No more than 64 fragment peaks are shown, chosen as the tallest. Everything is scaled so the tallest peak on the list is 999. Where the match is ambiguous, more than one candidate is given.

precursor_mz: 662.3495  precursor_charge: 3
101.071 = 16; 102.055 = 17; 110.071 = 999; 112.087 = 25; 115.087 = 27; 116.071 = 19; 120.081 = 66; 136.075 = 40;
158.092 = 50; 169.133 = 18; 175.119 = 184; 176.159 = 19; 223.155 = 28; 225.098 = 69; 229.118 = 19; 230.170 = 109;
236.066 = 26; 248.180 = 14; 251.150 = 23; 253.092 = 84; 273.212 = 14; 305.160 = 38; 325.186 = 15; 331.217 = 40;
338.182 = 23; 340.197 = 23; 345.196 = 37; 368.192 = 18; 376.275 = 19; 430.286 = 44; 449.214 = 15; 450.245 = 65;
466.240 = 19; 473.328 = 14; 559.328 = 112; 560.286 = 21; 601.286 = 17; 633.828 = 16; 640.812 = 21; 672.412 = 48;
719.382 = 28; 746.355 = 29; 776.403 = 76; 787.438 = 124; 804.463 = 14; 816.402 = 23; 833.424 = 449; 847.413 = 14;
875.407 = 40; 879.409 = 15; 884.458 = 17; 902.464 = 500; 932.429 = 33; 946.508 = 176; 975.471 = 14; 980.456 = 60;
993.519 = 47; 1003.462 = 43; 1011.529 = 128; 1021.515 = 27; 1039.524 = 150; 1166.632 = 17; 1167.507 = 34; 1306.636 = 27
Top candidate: [TMT6plex]-TVELDDHLGGGPVQYR
Match probability: 0.99
PTMs: a TMT 6/10/11-plex tag on the N-terminus | Elemental formula: C84[13C]4H138N23[15N]O28 | Monoisotopic mass: 1984.0217 Da | Explained intensity: 81% | Source protein: Gelsolin-like domain-containing protein (NEMVEDRAFT_v1g113215, A7SCC4) | Residues: 79-94 | Residues the ladder does not order: G11-V13
Assignments: 175.119 y1 +R, 338.182 y2 +Y, 466.240 y3 +Q, 719.382 y6 +GPV, 776.403 y7 +G, 833.424 y8 +G, 946.508 y9 +L, 331.217 b1 +[TMT6plex]-T, 430.286 b2 +V, 559.328 b3 +E, 672.412 b4 +L, 787.438 b5 +D, 902.464 b6 +D, 1039.524 b7 +H, 633.828 b10++ +LGG, 158.092 y1-NH3, 449.214 y3-NH3, 816.402 y8-NH3, 884.458 b6-H2O, 1021.515 b7-H2O, 1011.529 a7, 223.155 int. HL-CO, 225.098 int. DH-CO, 229.118 int. VE, 251.150 int. HL, 253.092 int. DH, 325.186 int. PVQ, 101.071 imm Q, 102.055 imm E, 110.071 imm H, 112.087 imm R-NH3, 136.075 imm Y, 230.170 tag ion

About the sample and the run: The biological material was derived from Nematostella vectensis. Proteins were subjected to digestion with trypsin. The mass spectrometer was Q Exactive.